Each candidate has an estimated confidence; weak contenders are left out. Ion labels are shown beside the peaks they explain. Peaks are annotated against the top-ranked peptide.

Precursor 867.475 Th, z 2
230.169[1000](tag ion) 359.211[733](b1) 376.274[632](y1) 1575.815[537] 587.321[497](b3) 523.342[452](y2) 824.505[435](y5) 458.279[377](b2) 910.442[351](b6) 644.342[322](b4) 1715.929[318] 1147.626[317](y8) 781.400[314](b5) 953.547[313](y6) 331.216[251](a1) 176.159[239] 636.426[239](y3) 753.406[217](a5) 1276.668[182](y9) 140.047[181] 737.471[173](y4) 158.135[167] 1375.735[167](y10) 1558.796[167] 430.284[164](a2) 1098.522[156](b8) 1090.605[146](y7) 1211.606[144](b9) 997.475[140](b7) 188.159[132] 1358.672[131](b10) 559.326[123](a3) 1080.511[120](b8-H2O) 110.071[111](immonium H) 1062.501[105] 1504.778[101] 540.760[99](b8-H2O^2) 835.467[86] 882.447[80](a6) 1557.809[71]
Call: (tmt)-EVEGHESTLFK(tmt)
Confidence in the match: secure, 99%
Mods: a TMT 6/10/11-plex tag on the N-terminus and a TMT 6/10/11-plex tag on K11
Theoretical neutral mass: 1732.9401 Da
Explained intensity: 80%
Precursor neutral mass: 1732.935 Da
Order not shown by the fragments: none

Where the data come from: Biological source: Nematostella vectensis. Sample conditions: material: decellularized mesoglea (extracellular matrix). enzyme=trypsin. Recorded on Q Exactive.